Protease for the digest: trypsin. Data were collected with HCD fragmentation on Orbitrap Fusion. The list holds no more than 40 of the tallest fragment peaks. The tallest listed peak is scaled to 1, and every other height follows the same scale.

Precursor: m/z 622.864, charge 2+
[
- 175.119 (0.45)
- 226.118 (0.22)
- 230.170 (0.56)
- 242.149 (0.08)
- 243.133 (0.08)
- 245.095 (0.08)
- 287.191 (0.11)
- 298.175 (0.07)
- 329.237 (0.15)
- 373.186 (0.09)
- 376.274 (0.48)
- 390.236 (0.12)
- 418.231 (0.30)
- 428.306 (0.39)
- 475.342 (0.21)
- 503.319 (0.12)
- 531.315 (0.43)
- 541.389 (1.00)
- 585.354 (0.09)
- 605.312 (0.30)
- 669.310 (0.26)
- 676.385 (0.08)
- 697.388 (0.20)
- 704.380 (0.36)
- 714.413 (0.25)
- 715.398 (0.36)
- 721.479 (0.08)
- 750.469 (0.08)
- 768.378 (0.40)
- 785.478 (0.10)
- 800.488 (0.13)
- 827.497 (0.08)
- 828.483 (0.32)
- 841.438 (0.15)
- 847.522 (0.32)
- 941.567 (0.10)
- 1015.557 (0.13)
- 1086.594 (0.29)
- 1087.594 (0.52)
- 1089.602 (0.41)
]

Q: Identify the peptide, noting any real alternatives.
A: [+229.1629]-GMLPSLLER
Confidence in the match: very high
Also possible: -

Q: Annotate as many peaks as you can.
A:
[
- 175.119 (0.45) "y1"
- 226.118 (0.22) "none"
- 230.170 (0.56) "tag ion"
- 242.149 (0.08) "none"
- 243.133 (0.08) "none"
- 245.095 (0.08) "none"
- 287.191 (0.11) "b1"
- 298.175 (0.07) "internal LPS"
- 329.237 (0.15) "none"
- 373.186 (0.09) "none"
- 376.274 (0.48) "none"
- 390.236 (0.12) "a2"
- 418.231 (0.30) "b2"
- 428.306 (0.39) "none"
- 475.342 (0.21) "none"
- 503.319 (0.12) "a3"
- 531.315 (0.43) "b3"
- 541.389 (1.00) "none"
- 585.354 (0.09) "none"
- 605.312 (0.30) "none"
- 669.310 (0.26) "none"
- 676.385 (0.08) "none"
- 697.388 (0.20) "b5-H2O"
- 704.380 (0.36) "none"
- 714.413 (0.25) "y6"
- 715.398 (0.36) "b5"
- 721.479 (0.08) "none"
- 750.469 (0.08) "none"
- 768.378 (0.40) "none"
- 785.478 (0.10) "none"
- 800.488 (0.13) "a6"
- 827.497 (0.08) "y7"
- 828.483 (0.32) "b6"
- 841.438 (0.15) "none"
- 847.522 (0.32) "none"
- 941.567 (0.10) "b7"
- 1015.557 (0.13) "none"
- 1086.594 (0.29) "none"
- 1087.594 (0.52) "none"
- 1089.602 (0.41) "none"
]
Probable co-eluting peptide: [+229.1629]-M[+15.9949]YEVHIPQFVK[+229.1629] (3+), giving 376.274 [y1], 475.342 [y2], 669.310 [b3], 750.469 [y4], 768.378 [b4], 847.522 [y5]